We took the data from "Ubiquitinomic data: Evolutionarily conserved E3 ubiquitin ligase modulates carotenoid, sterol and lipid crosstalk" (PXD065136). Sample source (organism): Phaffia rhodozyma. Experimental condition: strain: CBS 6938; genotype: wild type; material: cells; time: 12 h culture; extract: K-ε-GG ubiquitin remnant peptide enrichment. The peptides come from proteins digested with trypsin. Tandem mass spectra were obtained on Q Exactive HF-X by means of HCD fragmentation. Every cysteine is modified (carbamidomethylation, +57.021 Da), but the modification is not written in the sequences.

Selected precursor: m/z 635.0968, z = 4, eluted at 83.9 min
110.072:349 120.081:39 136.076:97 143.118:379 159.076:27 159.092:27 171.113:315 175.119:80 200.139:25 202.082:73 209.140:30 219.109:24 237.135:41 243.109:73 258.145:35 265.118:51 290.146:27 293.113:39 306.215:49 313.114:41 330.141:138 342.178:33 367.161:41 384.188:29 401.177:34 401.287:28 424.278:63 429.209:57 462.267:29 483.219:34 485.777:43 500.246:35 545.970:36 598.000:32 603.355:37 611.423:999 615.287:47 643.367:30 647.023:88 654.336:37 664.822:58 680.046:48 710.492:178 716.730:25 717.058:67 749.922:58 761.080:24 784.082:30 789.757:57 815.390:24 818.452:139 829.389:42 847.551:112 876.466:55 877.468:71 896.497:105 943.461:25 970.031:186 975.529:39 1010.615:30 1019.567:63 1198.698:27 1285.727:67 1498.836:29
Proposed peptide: VASNQVFGVHNVSSTYHVPLLLR (confidence 0.99)
Modifications: none
Error: +1.2 ppm
Share of listed intensity explained: 83%
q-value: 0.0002
Residues whose order the peaks leave open: V1-A2, N4-Q5, G8-V9, S14-T15, P19-L20
Annotated peaks:
110.072 349 immonium H
120.081 39 immonium F
136.076 97 immonium Y
143.118 379 a2
159.076 27 internal AS
159.092 27 unassigned
171.113 315 b2
175.119 80 y1
200.139 25 unassigned
202.082 73 internal SN
209.140 30 internal VH-CO
219.109 24 unassigned
237.135 41 internal VH
243.109 73 internal NQ
258.145 35 b3
265.118 51 internal TY
290.146 27 unassigned
293.113 39 unassigned
306.215 49 y5^2
313.114 41 unassigned
330.141 138 internal SNQ
342.178 33 internal NQV
367.161 41 unassigned
384.188 29 unassigned
401.177 34 internal ASNQ
401.287 28 y3
424.278 63 y7^2
429.209 57 internal SNQV
462.267 29 y12^3
483.219 34 b5-NH3
485.777 43 unassigned
500.246 35 b5
545.970 36 y14^3
598.000 32 y16^3
603.355 37 unassigned
611.423 999 y5
615.287 47 unassigned
643.367 30 y11^2
647.023 88 y17^3
654.336 37 unassigned
664.822 58 unassigned
680.046 48 y18^3
710.492 178 y6
716.730 25 unassigned
717.058 67 unassigned
749.922 58 y13^2
761.080 24 unassigned
784.082 30 unassigned
789.757 57 y21^3
815.390 24 unassigned
818.452 139 y14^2
829.389 42 unassigned
847.551 112 y7
876.466 55 unassigned
877.468 71 unassigned
896.497 105 y16^2
943.461 25 unassigned
970.031 186 y17^2
975.529 39 unassigned
1010.615 30 y8
1019.567 63 y18^2
1198.698 27 y10
1285.727 67 y11
1498.836 29 y13